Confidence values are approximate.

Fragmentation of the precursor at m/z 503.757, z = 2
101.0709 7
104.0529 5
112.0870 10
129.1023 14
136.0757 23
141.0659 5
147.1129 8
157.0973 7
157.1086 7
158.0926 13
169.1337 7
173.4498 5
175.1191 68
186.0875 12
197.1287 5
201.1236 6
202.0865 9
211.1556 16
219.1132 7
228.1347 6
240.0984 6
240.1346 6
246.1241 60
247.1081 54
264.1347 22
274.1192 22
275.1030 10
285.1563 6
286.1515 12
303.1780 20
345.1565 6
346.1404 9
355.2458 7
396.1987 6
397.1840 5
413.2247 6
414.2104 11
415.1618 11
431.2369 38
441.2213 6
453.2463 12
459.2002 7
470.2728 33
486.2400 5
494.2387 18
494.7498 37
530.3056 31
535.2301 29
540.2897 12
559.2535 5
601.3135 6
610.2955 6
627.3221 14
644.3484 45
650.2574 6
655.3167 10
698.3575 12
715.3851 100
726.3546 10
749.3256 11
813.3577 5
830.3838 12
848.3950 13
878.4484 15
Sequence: QYANVQQR
Probability correct: 0.99
Mods: none; Formula: C42H67N15O14; Theoretical neutral mass: 1005.4992 Da; Share of listed intensity explained: 56%; Bonds covered: 7 of 7; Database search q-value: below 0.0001; Measured neutral mass: 1005.499 Da
What each peak is: 101.0709 a_1; 112.0870 immonium R-NH3; 136.0757 immonium Y; 157.1086 y_1-H2O; 158.0926 y_1-NH3; 175.1191 y_1; 186.0875 int. AN; 228.1347 int. VQ; 264.1347 a_2; 274.1192 b_2-H2O; 275.1030 b_2-NH3; 285.1563 int. ANV; 286.1515 y_2-NH3; 303.1780 y_2; 345.1565 b_3-H2O; 346.1404 b_3-NH3; 413.2247 y_3-H2O; 414.2104 y_3-NH3; 431.2369 y_3; 459.2002 b_4-H2O; 494.7498 precursor-H2O 2+; 530.3056 y_4; 559.2535 b_5-NH3; 627.3221 y_5-NH3; 644.3484 y_5; 698.3575 y_6-NH3; 715.3851 y_6; 878.4484 y_7
Probable second peptide in the scan: RVVDMNDR, charge 2, m/z 502.75; its peaks: 355.2458 b_3; 470.2728 b_4; 535.2301 y_4; 601.3135 b_5; 650.2574 y_5; 749.3256 y_6; 830.3838 b_7; 848.3950 y_7

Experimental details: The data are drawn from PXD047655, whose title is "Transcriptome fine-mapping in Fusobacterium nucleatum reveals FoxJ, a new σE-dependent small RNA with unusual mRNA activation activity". Biological source: Fusobacterium nucleatum subsp. nucleatum ATCC 23726. Experimental condition: strain: ATCC 23726; material: cells; genome: NZ_CP028109.1. Digest: trypsin. How were the spectra acquired? On Orbitrap Fusion, using HCD.